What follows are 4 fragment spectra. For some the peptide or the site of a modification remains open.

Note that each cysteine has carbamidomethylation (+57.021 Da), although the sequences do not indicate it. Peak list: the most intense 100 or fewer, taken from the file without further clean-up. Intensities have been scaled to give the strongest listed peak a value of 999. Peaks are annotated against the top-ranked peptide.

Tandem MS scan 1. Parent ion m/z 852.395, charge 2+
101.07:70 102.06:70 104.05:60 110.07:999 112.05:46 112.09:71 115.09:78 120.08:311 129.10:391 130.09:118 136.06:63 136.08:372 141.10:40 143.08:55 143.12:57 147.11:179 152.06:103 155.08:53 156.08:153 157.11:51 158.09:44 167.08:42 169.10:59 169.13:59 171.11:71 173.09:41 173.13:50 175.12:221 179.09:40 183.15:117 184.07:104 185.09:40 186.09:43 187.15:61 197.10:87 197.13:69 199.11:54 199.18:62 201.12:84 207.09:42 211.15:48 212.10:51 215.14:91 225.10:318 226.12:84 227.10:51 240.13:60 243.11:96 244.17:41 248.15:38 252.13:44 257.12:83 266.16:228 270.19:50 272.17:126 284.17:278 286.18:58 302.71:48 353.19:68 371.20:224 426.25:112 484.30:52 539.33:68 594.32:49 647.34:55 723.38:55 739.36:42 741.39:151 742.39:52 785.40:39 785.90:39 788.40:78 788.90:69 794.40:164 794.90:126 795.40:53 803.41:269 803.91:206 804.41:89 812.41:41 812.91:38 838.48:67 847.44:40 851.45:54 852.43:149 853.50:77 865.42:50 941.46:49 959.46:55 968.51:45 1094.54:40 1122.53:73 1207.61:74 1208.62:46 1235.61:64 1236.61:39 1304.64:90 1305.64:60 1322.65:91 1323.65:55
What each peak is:
104.05 → imm M
110.07 → imm H
112.09 → imm R-NH3
129.10 → y1-H2O
130.09 → y1-NH3
136.08 → imm Y
147.11 → y1
266.16 → y2-H2O
270.19 → b2
284.17 → y2
353.19 → y3-H2O
371.20 → y3
426.25 → b4-H3PO4
484.30 → y4
539.33 → b5-H3PO4
741.39 → b7-H3PO4
803.41 → precursor-H3PO4^2
803.91 → precursor-H3PO4^2+i
804.41 → precursor-H3PO4^2+2i
865.42 → y7
959.46 → b9-H3PO4
1122.53 → b10-H3PO4
1235.61 → b11-H3PO4
1236.61 → b11-H3PO4+i
1322.65 → b12-H3PO4
1323.65 → b12-H3PO4+i
Peptide call: RISS[+79.9663]ISDMSYLSHK (50%); else RIS[+79.9663]SISDMSYLSHK (30%); else RISSIS[+79.9663]DMSYLSHK (20%)
The site of the modification is ambiguous.
Neutral mass: 1702.775 Da

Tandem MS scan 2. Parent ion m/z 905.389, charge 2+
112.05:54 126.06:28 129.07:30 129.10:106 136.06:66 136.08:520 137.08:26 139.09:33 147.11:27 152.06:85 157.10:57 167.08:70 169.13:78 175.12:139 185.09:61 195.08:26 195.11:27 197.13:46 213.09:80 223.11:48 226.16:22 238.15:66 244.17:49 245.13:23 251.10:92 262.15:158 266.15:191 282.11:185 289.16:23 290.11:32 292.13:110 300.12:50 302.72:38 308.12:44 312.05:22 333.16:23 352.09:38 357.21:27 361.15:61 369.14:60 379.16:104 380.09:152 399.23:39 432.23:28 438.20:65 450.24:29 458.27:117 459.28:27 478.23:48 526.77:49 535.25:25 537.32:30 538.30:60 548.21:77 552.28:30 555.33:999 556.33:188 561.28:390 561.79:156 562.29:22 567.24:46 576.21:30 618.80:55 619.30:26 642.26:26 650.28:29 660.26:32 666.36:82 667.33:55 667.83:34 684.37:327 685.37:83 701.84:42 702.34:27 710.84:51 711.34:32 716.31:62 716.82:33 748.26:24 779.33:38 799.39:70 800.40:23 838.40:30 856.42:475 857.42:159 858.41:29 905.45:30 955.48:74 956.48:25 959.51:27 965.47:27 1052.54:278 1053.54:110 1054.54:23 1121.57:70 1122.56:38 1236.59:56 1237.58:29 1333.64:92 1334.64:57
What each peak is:
129.07 → b2
129.10 → internal VG-CO
136.08 → imm Y
137.08 → imm Y+i
157.10 → internal VG
167.08 → internal SP-H2O
169.13 → internal PV-CO
175.12 → y1
185.09 → internal SP
195.11 → internal PP
197.13 → internal PV
213.09 → internal PD
223.11 → internal YS-CO
245.13 → y2-NH3
251.10 → internal YS
262.15 → y2
282.11 → internal SPD-H2O
290.11 → internal GYS-H2O
292.13 → b3
300.12 → internal SPD
308.12 → internal GYS
361.15 → b4-H2O
379.16 → b4
380.09 → internal PDS[+79.9663]
458.27 → y4
459.28 → y4+i
526.77 → y10^2
537.32 → y5-H2O
538.30 → y5-NH3
555.33 → y5
556.33 → y5+i
561.28 → y11-H3PO4^2
561.79 → y11-H3PO4^2+i
562.29 → y11-H3PO4^2+2i
576.21 → internal PDS[+79.9663]PV
618.80 → y12-H3PO4^2
619.30 → y12-H3PO4^2+i
660.26 → b7-H3PO4
666.36 → y6-H2O
684.37 → y6
685.37 → y6+i
710.84 → y14-H3PO4^2
711.34 → y14-H3PO4^2+i
716.31 → y13^2
716.82 → y13^2+i
799.39 → y7
800.40 → y7+i
856.42 → y8
857.42 → y8+i
955.48 → y9
956.48 → y9+i
1052.54 → y10
1053.54 → y10+i
1054.54 → y10+2i
1121.57 → y11-H3PO4
1236.59 → y12-H3PO4
1237.58 → y12-H3PO4+i
1333.64 → y13-H3PO4
1334.64 → y13-H3PO4+i
Peptide call: AGYSPDS[+79.9663]PVGDEPPVSR (99%)
Formula: C74H113N20O31P
Explained intensity: 80%
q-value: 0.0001
Neutral mass: 1808.763 Da

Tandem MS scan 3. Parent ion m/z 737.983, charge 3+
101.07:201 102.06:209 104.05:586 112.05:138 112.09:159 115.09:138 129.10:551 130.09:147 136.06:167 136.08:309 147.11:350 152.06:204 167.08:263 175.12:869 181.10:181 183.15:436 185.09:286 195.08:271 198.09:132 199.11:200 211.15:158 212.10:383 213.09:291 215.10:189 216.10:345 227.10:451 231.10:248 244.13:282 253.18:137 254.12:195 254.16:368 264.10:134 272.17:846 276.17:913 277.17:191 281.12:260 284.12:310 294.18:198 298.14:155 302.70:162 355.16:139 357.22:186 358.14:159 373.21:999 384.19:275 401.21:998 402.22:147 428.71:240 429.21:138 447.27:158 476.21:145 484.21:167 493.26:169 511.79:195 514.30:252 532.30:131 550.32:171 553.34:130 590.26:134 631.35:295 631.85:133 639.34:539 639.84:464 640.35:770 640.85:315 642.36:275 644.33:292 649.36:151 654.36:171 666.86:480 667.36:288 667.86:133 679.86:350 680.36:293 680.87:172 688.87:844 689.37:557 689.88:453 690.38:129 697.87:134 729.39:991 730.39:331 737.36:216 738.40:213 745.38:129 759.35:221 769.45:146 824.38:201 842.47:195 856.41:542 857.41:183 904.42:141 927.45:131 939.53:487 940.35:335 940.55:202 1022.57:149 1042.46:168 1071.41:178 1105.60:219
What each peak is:
102.06 → imm E
104.05 → imm M
129.10 → y1-H2O
130.09 → y1-NH3
147.11 → y1
373.21 → y3
428.71 → y8^2
429.21 → y8^2+i
644.33 → y6
759.35 → y7
856.41 → y8
857.41 → y8+i
927.45 → y9
940.35 → b8
1042.46 → y10
1071.41 → b9
Peptide call: KATS[+79.9663]EDVEMVDAPDAAEPEK (55%); else KAT[+79.9663]SEDVEMVDAPDAAEPEK (35%)
The site of the modification is ambiguous.
Neutral mass: 2210.927 Da

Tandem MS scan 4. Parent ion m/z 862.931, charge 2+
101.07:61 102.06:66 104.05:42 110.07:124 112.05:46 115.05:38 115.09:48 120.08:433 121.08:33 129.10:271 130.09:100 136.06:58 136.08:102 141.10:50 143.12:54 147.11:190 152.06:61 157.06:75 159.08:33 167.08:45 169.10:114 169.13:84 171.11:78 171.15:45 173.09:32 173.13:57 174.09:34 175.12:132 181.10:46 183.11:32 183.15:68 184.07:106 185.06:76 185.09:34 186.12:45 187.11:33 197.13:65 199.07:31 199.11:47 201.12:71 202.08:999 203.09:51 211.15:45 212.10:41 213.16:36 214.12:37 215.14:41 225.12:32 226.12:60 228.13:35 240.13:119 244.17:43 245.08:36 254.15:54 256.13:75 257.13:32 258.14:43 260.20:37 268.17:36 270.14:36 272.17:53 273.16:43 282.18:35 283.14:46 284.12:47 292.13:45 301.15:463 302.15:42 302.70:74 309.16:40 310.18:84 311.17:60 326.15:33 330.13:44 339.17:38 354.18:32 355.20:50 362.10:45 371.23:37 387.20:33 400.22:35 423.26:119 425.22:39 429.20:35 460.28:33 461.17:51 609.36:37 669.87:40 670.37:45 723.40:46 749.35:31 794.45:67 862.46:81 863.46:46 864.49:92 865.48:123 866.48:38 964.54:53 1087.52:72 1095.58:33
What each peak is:
104.05 → imm M
129.10 → y1-H2O
130.09 → y1-NH3
136.08 → imm Y
147.11 → y1
174.09 → a2
184.07 → b2-H2O
185.06 → b2-NH3
202.08 → b2
203.09 → b2+i
257.13 → internal AAN
273.16 → a3
283.14 → b3-H2O
284.12 → b3-NH3
301.15 → b3
302.15 → internal MVA
310.18 → y2
330.13 → internal VDD
362.10 → internal DDM
400.22 → b4
423.26 → y3
429.20 → internal VVDD
461.17 → internal VDDM
609.36 → y5
723.40 → y6
794.45 → y7
865.48 → y8
866.48 → y8+i
964.54 → y9
1095.58 → y10
Peptide call: SNVVDDMVAANSVLYK (99%)
Formula: C74H121N19O26S
Explained intensity: 46%
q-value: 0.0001
Neutral mass: 1723.847 Da

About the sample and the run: The biological material was derived from Neurospora crassa. Sample details: strain: FGSC 2489; genotype: wild type; medium: Vogel's salts, pre-grown on 2% sucrose; treatment: glucomannodextrins; dose: 2 mM; time: 2 minute; extract: IMAC phosphopeptide enrichment. Digested with trypsin. Analysis was carried out on Q Exactive.